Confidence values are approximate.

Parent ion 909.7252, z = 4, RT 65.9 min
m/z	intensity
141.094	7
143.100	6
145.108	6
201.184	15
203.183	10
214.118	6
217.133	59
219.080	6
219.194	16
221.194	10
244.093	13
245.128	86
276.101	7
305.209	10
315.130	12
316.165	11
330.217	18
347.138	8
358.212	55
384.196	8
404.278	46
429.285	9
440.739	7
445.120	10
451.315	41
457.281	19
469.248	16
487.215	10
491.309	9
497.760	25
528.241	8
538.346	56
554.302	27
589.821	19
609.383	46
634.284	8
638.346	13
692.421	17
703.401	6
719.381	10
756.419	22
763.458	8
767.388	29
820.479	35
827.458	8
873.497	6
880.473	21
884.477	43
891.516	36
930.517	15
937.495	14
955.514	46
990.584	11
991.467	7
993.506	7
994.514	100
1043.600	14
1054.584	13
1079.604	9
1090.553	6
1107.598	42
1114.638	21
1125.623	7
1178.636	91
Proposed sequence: (+304.21)-VSM(+15.99)ELGGLAPFIVFDSANVDQAVAGAM(+15.99)ASK(+304.21)
Estimated probability: 99%
Molecular formula: C146[13C]14H259N39[15N]2O50S2
Calculated monoisotopic mass: 3634.8836 Da
Precursor error: -3.3 ppm
Backbone bonds with an ion: 18 of 29
Neutral mass: 3634.872 Da
Residues whose order the peaks leave open: P10-Q21
Annotation: 214.118 -> int. NV, 217.133 -> int. PF-CO, 219.080 -> int. AM(+15.99), 244.093 -> int. DQ, 245.128 -> int. PF, 276.101 -> int. GAM(+15.99), 305.209 -> tag ion, 315.130 -> int. DQA, 316.165 -> int. APF, 347.138 -> int. AGAM(+15.99), 358.212 -> int. PFI, 404.278 -> b1+, 451.315 -> y1+, 457.281 -> int. PFIV, 491.309 -> b2+, 538.346 -> y2+, 554.302 -> y9-H2O++, 609.383 -> y3+, 638.346 -> b3+, 692.421 -> y4-CH4SO+, 719.381 -> int. PFIVFD, 756.419 -> y4+, 763.458 -> y5-CH4SO+, 767.388 -> b4+, 820.479 -> y6-CH4SO+, 827.458 -> y5+, 873.497 -> b6-CH4SO+, 880.473 -> b5+, 884.477 -> y6+, 891.516 -> y7-CH4SO+, 930.517 -> b7-CH4SO+, 937.495 -> b6+, 955.514 -> y7+, 990.584 -> y8-CH4SO+, 994.514 -> b7+, 1043.600 -> b8-CH4SO+, 1054.584 -> y8+, 1079.604 -> a8+, 1107.598 -> b8+, 1114.638 -> b9-CH4SO+, 1125.623 -> y9+, 1178.636 -> b9+

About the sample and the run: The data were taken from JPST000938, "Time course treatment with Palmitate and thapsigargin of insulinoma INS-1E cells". Organism: Rattus rattus. Sample conditions: material: INS-1E insulinoma cells; strain: INS-1E. Digestion: trypsin. Instrument: LTQ Orbitrap Velos, HCD.